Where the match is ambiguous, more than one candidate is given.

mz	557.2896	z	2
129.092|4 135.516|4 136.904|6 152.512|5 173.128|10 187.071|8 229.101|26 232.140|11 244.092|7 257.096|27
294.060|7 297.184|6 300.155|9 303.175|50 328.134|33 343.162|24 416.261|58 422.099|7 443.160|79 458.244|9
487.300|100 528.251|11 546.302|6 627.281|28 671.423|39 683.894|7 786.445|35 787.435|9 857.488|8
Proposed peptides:
- C(+39.99)IADLAAIAGR [75%]
Neutral mass: 1112.565 Da
Marked peaks: 187.07 int AD, 229.10 a2, 232.14 y2, 257.10 b2, 300.16 int IAD, 303.18 y3, 328.13 b3, 416.26 y4, 443.16 b4, 487.30 y5, 627.28 b6, 671.42 y7, 786.45 y8, 857.49 y9

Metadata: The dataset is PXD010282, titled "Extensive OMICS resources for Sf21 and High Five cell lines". The study's record names Spodoptera frugiperda and Trichoplusia ni. Experimental condition: strain: High Five; material: cells; extract: tryptic peptides, high pH reversed-phase prefractionated; method: MaxQuant Andromeda peak list, HCD FTMS. Proteolysis was carried out with trypsin. Fragment peaks have been charge-reduced to 1+ wherever their charge could be determined.